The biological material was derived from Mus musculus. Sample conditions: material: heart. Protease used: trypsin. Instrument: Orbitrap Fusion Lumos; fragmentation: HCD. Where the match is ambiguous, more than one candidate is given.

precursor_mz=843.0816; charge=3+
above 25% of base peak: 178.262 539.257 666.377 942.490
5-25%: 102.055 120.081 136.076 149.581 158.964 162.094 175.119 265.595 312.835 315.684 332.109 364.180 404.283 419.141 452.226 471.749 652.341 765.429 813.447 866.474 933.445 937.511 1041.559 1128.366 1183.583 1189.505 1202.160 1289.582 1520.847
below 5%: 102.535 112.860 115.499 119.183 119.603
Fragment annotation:
102.055,imm. E
120.081,imm. F
136.076,imm. Y
175.119,y1
332.109,int(SED)
404.283,b1
419.141,int(SSED)
452.226,y3
539.257,y4
652.341,y5
666.377,b3
765.429,y6
813.447,b4
866.474,y7
937.511,y8
942.490,b5
1041.559,b6
1183.583,y10
Peptide call: [TMTpro]-VFDFEVSSEDMATLLSYNR
How sure: 0.99
From protein: Aldo-keto reductase family 1 member B1 (Akr1b1, P45376) | Protein's organism: Mus musculus | Residues whose order the peaks leave open: F2-D3, S7-E9, D10-M11, Y17-N18